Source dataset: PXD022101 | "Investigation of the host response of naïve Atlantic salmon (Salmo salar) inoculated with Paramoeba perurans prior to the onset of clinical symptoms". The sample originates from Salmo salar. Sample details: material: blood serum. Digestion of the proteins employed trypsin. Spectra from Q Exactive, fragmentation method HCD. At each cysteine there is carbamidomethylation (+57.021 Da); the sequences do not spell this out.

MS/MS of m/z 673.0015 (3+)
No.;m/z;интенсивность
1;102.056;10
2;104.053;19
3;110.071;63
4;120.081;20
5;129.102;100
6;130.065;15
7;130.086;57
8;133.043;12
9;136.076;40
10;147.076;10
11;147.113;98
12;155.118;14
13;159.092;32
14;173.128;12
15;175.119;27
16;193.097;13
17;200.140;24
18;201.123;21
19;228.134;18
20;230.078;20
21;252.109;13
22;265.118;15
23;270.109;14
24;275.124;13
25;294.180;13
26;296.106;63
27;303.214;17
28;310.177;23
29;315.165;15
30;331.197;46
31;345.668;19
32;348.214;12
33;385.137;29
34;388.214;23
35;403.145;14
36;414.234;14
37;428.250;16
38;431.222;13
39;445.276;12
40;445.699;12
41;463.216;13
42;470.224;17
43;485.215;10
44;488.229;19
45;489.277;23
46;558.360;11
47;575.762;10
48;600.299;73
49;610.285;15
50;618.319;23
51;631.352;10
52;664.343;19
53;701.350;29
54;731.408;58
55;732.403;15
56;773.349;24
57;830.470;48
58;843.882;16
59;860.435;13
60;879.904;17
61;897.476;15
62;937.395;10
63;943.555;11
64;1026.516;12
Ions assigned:
y1 147.11
y4 445.28
y5 558.36
y6^2 348.21
y8 897.48
y9 1026.52
b2 201.12
b6^2 345.67
b8 860.44
b15^2 843.88
y1-H2O 129.10
y1-NH3 130.09
y4-NH3 428.25
a2 173.13
Imm-E 102.06
Imm-M 104.05
Imm-H 110.07
Possible identities:
  LSTHHNLGMESDHLNALK (prob. 0.99)
Elemental formula: C85H137N27O28S; Intensity explained: 33%; Backbone bonds with an ion: 10 of 17; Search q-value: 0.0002; From protein: Transcobalamin-2 (TCO2, C0H8M3); Protein positions: 58-75; Order taken from the database: L1-S2, T3-N6, L7-G8, S11-D12, A16-L17
Probable second peptide in the scan: EGTDIVLEGEKR [z=2] - y1 175.12, y2 303.21, b4 403.15, y4 489.28, y5 618.32, y7 830.47, y8 943.56